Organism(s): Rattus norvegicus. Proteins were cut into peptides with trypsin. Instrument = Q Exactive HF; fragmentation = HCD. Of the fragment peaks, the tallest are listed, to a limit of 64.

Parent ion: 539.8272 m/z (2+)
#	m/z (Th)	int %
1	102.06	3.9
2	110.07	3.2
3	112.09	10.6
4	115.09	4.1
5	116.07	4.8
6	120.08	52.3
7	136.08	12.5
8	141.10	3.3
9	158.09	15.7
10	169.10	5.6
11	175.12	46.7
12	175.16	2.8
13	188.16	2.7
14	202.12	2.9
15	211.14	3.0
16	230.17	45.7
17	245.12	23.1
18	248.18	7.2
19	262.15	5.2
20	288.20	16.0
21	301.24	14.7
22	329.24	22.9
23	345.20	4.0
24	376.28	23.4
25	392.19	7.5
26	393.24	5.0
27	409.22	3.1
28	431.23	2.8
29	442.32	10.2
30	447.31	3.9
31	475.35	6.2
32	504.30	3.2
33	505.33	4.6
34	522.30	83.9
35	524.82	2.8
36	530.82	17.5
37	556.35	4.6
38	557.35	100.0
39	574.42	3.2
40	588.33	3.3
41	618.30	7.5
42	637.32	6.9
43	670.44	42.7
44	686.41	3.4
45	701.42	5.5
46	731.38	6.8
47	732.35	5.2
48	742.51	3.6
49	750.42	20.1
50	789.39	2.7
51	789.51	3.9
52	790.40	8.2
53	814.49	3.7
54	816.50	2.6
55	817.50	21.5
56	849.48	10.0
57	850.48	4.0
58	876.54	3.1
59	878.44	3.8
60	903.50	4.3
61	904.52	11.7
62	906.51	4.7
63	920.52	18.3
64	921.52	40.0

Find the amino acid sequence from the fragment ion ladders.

Precursor: m/z 539.8272; charge: 2+; neutral mass: 1077.640 Da.

y ladder as read from the C-terminus, with water plus a proton (19.018) as the base:
y1 175.12: +156.10 = R
y2 262.15: +87.03 = S
y3 409.22: +147.07 = F
y4 522.30: +113.08 = L/I
y6 750.42: +228.12 = a gap that fits D + L/I, or E + V (order open)
Intact peptide (MH+) less the final y ion: 328.23 = V with the terminal +229.16

b series, read from the N-terminus, starting from a proton (1.007):
b1 329.24: +328.23 = V with the terminal +229.16
b2 442.32: +113.08 = L/I
b3 557.35: +115.03 = D
b4 670.44: +113.09 = L/I
b5 817.50: +147.06 = F
Remaining mass between the last b ion and MH+ - H2O: 243.14 = a gap that fits R + S (order open)

This spectrum was matched to (tmt)-VLDLFSR, which has a computed mass of 1077.639 Da. The mass differences alone cannot distinguish L from I.

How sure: 99%
Fragment assignments:
112.09	Imm-R-NH3
120.08	Imm-F
158.09	y1-NH3+
175.12	y1+
230.17	whole tag
245.12	y2-NH3+
262.15	y2+
301.24	a1+
329.24	b1+
392.19	y3-NH3+
409.22	y3+
442.32	b2+
504.30	y4-H2O+
522.30	y4+
530.82	precursor-H2O++
557.35	b3+
670.44	b4+
750.42	y6+
789.51	a5+
817.50	b5+